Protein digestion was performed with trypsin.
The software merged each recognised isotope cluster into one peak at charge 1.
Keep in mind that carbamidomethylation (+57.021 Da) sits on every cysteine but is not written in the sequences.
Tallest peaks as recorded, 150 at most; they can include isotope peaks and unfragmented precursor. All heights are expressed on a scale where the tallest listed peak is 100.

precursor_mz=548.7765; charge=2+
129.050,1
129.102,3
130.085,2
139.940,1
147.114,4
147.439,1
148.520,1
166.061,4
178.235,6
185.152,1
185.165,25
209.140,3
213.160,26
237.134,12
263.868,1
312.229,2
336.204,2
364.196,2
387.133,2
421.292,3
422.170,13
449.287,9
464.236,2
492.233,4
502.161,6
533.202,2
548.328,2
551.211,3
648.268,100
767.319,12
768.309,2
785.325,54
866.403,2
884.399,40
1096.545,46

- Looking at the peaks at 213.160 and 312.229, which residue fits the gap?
  The peaks are 99.069 apart, matching valine (V) with residue mass 99.068.

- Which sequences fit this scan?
  LVVHPECDK - 0.99

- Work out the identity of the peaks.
  648.268: y5
785.325: y6
1096.545: precursor
884.399: y7
213.160: b2
185.165: a2
422.170: y3
237.134: int VH
767.319: y6-H2O
449.287: b4
502.161: int PECD
147.114: y1
492.233: y8^2
421.292: a4
209.140: int VH-CO
551.211: y4
129.102: y1-H2O
387.133: int PEC
312.229: b3
533.202: y4-H2O
336.204: int VVH
130.085: y1-NH3

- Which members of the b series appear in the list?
  b2, b3 and b4.

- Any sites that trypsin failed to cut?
  No missed sites.

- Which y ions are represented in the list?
  y1, y3, y4, y5, y6, y7 and y8.